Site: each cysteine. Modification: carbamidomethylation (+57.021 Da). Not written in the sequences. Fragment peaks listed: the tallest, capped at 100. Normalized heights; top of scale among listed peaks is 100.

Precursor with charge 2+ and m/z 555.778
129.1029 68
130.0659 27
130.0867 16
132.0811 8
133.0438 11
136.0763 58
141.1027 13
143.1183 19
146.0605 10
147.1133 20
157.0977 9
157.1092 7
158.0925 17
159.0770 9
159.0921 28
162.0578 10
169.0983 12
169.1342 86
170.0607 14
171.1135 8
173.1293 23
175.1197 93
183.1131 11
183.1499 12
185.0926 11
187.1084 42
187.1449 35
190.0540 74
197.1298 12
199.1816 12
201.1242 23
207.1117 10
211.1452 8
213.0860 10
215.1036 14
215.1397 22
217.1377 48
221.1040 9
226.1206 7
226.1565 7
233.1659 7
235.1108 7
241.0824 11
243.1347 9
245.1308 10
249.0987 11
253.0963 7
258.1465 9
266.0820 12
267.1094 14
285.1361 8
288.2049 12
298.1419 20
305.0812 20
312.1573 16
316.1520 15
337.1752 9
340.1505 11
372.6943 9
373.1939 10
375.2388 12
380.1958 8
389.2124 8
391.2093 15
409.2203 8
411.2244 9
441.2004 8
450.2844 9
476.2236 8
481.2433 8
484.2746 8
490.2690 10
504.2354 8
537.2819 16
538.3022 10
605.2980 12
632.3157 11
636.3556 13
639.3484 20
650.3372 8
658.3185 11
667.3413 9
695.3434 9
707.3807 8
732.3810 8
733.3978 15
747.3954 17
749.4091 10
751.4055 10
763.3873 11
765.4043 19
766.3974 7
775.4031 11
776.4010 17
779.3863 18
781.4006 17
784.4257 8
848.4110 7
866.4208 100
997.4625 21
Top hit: LMSFRPICS (0.90)
PTMs: only the fixed ones
Theoretical neutral mass: 1109.5362 Da
Share of listed intensity explained: 15%
Bond coverage: 7 of 8
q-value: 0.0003
From protein: Beta-crystallin A3 (CRYBA1, P05813)
Protein positions: 110-118
Organism: Homo sapiens
Neutral mass: 1109.541 Da
Residues the ladder does not order: C8-S9
Identified fragments:
y7: 866.4208
a2: 217.1377
y8: 997.4625
y6: 779.3863
y2: 266.0820
y5: 632.3157
imm. C(cam): 133.0438
b2: 245.1308
b6: 732.3810
y4: 476.2236
y7-H2O: 848.4110

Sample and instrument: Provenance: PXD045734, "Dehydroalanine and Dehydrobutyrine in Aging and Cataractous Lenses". Sampled organism(s): Homo sapiens. Conditions of this sample: material: lens fiber cells; extract: urea-insoluble fraction; lens region: outer nucleus. The proteins had been digested by trypsin. The fragmentation method was HCD, and the measurements were made on Q Exactive.